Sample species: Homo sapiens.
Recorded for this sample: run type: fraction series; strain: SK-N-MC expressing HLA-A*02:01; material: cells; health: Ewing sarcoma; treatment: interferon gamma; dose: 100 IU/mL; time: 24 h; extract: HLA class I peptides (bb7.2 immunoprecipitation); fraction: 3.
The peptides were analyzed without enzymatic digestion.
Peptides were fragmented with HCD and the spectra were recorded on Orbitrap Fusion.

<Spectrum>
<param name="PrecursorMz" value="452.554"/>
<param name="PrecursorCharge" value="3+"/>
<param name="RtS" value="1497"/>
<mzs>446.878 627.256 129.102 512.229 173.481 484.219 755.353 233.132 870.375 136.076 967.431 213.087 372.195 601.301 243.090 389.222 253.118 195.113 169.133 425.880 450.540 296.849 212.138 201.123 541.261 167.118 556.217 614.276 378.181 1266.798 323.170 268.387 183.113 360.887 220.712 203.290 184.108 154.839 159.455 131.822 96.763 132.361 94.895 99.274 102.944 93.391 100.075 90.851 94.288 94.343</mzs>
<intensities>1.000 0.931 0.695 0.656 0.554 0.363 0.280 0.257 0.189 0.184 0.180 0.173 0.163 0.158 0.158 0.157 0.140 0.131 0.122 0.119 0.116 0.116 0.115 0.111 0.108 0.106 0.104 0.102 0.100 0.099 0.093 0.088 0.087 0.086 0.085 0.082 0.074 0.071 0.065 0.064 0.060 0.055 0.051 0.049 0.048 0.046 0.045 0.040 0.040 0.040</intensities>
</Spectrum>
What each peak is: 136.076 [immonium Y] | 195.113 [b3^2] | 212.138 [b2-CH4SO] | 213.087 [int PD] | 253.118 [y2] | 372.195 [b3-NH3] | 378.181 [y6^2] | 389.222 [b3] | 446.878 [prec-NH3^3] | 484.219 [y8^2] | 512.229 [y4] | 601.301 [b5] | 614.276 [y10^2] | 627.256 [y5] | 755.353 [y6] | 870.375 [y7] | 967.431 [y8]
Plausible peptides:
#1 KM[Oxidation]LPDKDCRYA [99%]
Mods: oxidation on M2
Calculated mass: 1354.6373 Da
Backbone bonds with an ion: 7 of 10
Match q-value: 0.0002
From protein: Cofilin-1 (CFL1, P23528)
Residues: 73-83
Organism: Homo sapiens
Precursor neutral mass: 1354.640 Da
Order not shown by the fragments: M2-L3, C8-R9, Y10-A11